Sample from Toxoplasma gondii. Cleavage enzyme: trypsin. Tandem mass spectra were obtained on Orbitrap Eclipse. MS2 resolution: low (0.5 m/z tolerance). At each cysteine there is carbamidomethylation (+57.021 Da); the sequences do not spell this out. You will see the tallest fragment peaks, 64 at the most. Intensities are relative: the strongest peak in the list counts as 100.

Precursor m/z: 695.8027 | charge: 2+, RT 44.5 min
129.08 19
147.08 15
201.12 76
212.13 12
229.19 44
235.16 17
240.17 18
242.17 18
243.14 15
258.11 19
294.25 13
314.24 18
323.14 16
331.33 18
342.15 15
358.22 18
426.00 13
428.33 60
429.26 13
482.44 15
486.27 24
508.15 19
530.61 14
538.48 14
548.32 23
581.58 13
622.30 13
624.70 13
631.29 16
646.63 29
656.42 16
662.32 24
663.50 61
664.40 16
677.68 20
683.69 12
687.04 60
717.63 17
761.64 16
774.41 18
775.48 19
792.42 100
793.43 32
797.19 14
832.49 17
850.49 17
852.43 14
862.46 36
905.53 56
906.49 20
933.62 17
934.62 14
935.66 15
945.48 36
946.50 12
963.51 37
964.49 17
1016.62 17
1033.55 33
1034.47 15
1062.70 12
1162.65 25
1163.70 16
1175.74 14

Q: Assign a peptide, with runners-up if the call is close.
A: DLEQIEDEERD
Chance of being right: 99%

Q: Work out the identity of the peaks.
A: a2 201.12, b2 229.19, b3 358.22, b4 486.27, y4 548.32, y5 663.50, y5 isotope 664.40, prec-H2O++ 687.04, y6-H2O 774.41, y6 792.42, y6 isotope 793.43, y7 905.53, y7 isotope 906.49, y8 1033.55, y8 isotope 1034.47, y9 1162.65, y9 isotope 1163.70

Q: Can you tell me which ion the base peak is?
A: Ion: y6. m/z: 792.42. Corresponds to the last 6 residues (EDEERD), charge 1+.

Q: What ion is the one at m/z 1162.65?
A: m/z 1162.65 is identified as y9, representing the last 9 residues (EQIEDEERD), charge 1+.